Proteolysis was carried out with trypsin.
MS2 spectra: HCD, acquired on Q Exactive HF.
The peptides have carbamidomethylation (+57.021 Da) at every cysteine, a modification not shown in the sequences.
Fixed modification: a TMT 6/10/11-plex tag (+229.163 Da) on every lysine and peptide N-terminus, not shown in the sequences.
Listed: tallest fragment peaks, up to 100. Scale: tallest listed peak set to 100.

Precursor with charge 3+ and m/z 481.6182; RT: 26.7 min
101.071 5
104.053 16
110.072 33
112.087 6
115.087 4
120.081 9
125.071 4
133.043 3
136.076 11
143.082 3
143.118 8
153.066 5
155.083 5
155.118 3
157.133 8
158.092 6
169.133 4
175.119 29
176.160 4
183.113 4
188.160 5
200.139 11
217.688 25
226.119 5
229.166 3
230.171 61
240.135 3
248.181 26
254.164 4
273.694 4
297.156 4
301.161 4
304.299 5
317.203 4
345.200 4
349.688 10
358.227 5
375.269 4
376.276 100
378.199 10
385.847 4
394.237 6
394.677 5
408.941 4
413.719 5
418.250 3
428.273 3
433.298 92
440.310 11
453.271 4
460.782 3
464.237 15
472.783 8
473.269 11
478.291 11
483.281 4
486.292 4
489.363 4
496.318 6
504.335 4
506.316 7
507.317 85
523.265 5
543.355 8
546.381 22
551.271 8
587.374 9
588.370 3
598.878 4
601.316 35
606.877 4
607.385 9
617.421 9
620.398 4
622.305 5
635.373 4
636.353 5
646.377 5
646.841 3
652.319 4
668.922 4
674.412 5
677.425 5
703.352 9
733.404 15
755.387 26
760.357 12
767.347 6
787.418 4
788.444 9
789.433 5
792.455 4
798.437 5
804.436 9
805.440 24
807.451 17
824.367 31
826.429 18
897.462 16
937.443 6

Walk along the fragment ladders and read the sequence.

Since the precursor at m/z 481.6182 has charge 3+, its neutral mass is 1441.833 Da.

y series, read from the C-terminus, starting from water plus a proton (19.018):
y1 376.276: +357.258 = K(+229.16)
y2 433.298: +57.022 = G
y3 546.381: +113.083 = L/I
y4 617.421: +71.040 = A
Subtract the last y ion from the whole peptide (MH+): 825.42 = unidentified residues

b series (read from the N-terminus; start 1.007, a proton):
b1 358.227: +357.220 = Q with the terminal +229.16
b2 486.292: +128.065 = Q
b3 601.316: +115.024 = D
b5 755.387: +154.071 = a mass that would fit G + P
b6 826.429: +71.042 = A
b7 897.462: +71.033 = A
What is left from the last b ion to MH+ less water: 527.37 = unidentified residues

These steps get as far as QQD[154.071 Da]AALGK, leaving the gaps open. Leu and Ile weigh the same, so both are written L.

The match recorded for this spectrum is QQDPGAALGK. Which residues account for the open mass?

154.071: PG, 154.074 by calculation
Whole peptide: calculated 1441.829 Da, measured 1441.833.

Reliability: confident
Matched peaks: 101.071 = immonium Q; 226.119 = internal-PGA; 230.171 = intact tag; 273.694 = y3++; 297.156 = internal-PGAA; 358.227 = b1; 376.276 = y1; 433.298 = y2; 486.292 = b2; 546.381 = y3; 601.316 = b3; 617.421 = y4; 755.387 = b5; 826.429 = b6; 897.462 = b7
Likely interfering peptide: SM[Oxidation]STDGLMK/3 at m/z 481.93, with 464.237 = b2; 507.317 = y2; 551.271 = b3; 620.398 = y3; 652.319 = b4; 677.425 = y4; 767.347 = b5; 792.455 = y5; 824.367 = b6